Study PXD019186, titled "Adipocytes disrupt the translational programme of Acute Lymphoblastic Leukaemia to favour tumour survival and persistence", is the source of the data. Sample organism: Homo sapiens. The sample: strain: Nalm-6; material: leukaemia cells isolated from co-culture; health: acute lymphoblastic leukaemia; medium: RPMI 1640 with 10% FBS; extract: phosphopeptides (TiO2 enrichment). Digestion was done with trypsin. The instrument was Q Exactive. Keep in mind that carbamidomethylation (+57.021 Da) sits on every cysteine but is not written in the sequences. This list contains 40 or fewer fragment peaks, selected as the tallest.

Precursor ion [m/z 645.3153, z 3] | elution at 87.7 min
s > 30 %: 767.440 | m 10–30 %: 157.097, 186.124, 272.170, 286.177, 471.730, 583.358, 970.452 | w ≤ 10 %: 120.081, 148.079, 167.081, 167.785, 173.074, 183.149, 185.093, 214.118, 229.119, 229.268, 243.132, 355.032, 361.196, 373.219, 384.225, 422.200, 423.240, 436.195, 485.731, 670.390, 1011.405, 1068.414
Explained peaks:
y3: 373.22
y5: 583.36
y6: 670.39
y7: 767.44
y7 2+: 384.23
b2-H3PO4: 167.08
b8-H3PO4 2+: 436.20
b9-H3PO4: 970.45
b9-H3PO4 2+: 485.73
PS-CO internal: 157.10
PS internal: 185.09
NV-CO internal: 186.12
NV internal: 214.12
Putative peptide: S[+79.9663]PS[+79.9663]PLRGNVVPSPLPTR, probability 0.90
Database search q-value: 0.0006
Protein: Calcium-regulated heat-stable protein 1 (CARHSP1, Q9Y2V2)
Residues the ladder does not order: S1-V10, P13-L14, P15-R17